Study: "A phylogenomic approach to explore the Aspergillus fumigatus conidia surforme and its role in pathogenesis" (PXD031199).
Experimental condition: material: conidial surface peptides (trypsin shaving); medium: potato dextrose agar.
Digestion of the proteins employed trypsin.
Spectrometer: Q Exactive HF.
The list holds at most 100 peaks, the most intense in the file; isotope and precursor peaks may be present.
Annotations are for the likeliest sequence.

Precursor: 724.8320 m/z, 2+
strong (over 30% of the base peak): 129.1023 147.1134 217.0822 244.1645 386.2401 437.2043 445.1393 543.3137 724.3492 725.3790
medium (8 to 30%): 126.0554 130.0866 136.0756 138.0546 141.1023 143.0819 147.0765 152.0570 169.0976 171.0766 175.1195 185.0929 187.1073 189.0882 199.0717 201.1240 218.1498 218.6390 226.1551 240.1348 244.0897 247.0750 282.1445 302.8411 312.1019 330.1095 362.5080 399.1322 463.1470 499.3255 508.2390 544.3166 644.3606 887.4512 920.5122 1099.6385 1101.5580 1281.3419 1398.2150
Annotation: y_1-H2O 129.1023 | y_1-NH3 130.0866 | y_1 147.1134 | a_2 189.0882 | b_2-H2O 199.0717 | b_2 217.0822 | y_2-H2O 226.1551 | y_2 244.1645 | b_3-H2O 330.1095 | b_4-H2O 445.1393 | b_4 463.1470 | y_5 543.3137 | y_5 isotope 544.3166 | y_6 644.3606 | y_8 887.4512 | y_10 1101.5580
Assignment: ESMDVDQTPTTPK
Est. probability: 0.99
PTMs: none
Formula: C59H97N15O25S
Monoisotopic mass: 1447.6501 Da
Mass error: -0.4 ppm
Observed mass: 1447.649 Da
Stretches of unproven order: E1-S2, D6-Q7, P9-T11